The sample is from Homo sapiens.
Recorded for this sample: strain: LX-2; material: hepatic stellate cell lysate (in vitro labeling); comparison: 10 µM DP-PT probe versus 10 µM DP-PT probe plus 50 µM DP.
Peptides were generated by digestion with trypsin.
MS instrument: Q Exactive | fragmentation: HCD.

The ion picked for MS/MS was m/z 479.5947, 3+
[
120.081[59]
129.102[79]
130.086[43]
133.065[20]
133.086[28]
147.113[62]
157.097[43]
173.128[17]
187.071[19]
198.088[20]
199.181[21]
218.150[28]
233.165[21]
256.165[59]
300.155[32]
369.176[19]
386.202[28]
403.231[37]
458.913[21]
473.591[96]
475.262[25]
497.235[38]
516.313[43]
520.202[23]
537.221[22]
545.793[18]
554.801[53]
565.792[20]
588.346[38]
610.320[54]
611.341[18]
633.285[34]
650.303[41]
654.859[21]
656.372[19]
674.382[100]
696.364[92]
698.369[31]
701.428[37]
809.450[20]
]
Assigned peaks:
147.11 y1+
218.15 y2+
403.23 y4+
516.31 y5+
674.38 y7+
554.80 y11++
611.34 y12++
654.86 y13++
386.20 b4+
129.10 y1-H2O+
130.09 y1-NH3+
656.37 y7-H2O+
545.79 y11-H2O++
198.09 b2-H2O+
369.18 b4-NH3+
520.20 b5-NH3+
633.29 b6-NH3+
473.59 parent-H2O+++
Interpretation: QSLGELIGTLNAAK with a sodium ion in place of a proton (+21.982 Da); the site is not settled (90%)
Protein match: Triosephosphate isomerase (TPI1, P60174)
Position in protein: 20-33
Protein's organism: Homo sapiens